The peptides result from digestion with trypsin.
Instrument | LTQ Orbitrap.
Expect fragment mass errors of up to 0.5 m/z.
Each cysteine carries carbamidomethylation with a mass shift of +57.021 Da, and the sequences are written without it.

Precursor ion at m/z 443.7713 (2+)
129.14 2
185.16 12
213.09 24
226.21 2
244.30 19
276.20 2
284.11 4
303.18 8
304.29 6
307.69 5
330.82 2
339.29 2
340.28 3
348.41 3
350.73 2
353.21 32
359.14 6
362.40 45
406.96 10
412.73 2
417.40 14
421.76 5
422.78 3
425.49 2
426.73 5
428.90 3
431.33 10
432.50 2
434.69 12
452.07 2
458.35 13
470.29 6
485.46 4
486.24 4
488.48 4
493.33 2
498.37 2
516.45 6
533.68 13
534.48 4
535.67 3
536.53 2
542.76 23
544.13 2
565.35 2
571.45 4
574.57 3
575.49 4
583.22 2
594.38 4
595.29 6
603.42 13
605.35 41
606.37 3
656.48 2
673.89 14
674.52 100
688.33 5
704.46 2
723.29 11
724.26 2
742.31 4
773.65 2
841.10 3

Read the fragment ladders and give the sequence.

A precursor at m/z 443.7713 with charge 2+ means a neutral mass of 885.528 Da.

y ions in order from the C-terminus, measured from water plus a proton (19.018):
y? 417.40: +398.38 = an unread stretch
y? 516.45: +99.05 = V
y? 603.42: +86.97 = S
y? 674.52: +71.10 = A
y? 773.65: +99.13 = V
What is left from the last y ion to MH+: 112.89 = L/I

b series, N-terminal residue first, counted from a proton (1.007):
b2 213.09: +212.08 = maybe D + P, or L/I + V; order not shown
b? 470.29: +257.20 = maybe A + W, or C(+57.02) + P, or E + K/Q, or R + T; order not shown
Mass difference, last b ion to MH+ minus H2O: 398.23 = an unread stretch

Sequence with mass gaps: LVASV[398.38 Da]. L stands for leucine or isoleucine, which have the same mass.

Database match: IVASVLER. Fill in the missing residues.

The gap of 398.38 is LER, calculated 398.228.
Its calculated mass is 885.528 Da, and the precursor gives 885.528.

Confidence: 0.99
Assignments:
* 417.40 = y3
* 516.45 = y4
* 603.42 = y5
* 674.52 = y6
* 773.65 = y7
* 213.09 = b2
* 470.29 = b5
* 498.37 = y4-H2O
* 656.48 = y6-H2O
* 353.21 = b4-H2O
* 185.16 = a2
* 434.69 = precursor-H2O 2+